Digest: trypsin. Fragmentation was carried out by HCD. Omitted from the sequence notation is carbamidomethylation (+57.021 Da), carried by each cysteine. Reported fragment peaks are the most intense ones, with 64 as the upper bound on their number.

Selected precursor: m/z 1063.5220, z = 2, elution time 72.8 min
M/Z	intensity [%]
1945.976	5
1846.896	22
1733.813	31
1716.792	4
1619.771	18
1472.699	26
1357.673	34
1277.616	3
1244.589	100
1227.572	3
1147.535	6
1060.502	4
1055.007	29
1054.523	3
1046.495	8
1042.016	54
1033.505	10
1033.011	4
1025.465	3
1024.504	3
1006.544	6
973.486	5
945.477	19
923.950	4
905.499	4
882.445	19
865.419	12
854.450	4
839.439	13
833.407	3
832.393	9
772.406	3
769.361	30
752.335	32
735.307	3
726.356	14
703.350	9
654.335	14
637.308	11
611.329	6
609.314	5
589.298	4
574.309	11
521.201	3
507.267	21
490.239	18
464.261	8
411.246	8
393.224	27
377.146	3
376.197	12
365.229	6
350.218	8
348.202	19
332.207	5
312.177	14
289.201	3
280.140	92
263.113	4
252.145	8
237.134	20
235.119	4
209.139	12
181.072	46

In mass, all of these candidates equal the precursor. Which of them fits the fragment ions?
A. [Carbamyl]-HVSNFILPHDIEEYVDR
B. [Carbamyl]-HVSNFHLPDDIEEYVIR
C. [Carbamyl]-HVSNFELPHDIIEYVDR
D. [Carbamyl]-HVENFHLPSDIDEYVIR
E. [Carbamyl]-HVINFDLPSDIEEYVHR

E
Matched b and y ions stand at 7 for A, 6 for B, 6 for C, 6 for D and 24 for E.

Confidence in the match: confident
Assigned peaks:
ion	m/z
y2	312.177
y3	411.246
y4	574.309
y5	703.350
y6	832.393
y7	945.477
y8	1060.502
y9	1147.535
y10	1244.589
y11	1357.673
y12	1472.699
y13	1619.771
y14	1733.813
y15	1846.896
y15^2	923.950
y16	1945.976
y16^2	973.486
b1	181.072
b2	280.140
b3	393.224
b4	507.267
b5	654.335
b6	769.361
b7	882.445
y10-NH3	1227.572
y14-NH3	1716.792
b4-NH3	490.239
b5-NH3	637.308
b6-NH3	752.335
b7-NH3	865.419
b11-NH3	1277.616
a2	252.145
a3	365.229
a7	854.450
p-NH3^2	1055.007
int. VH-CO	209.139
int. VH	237.134
int. NFD	377.146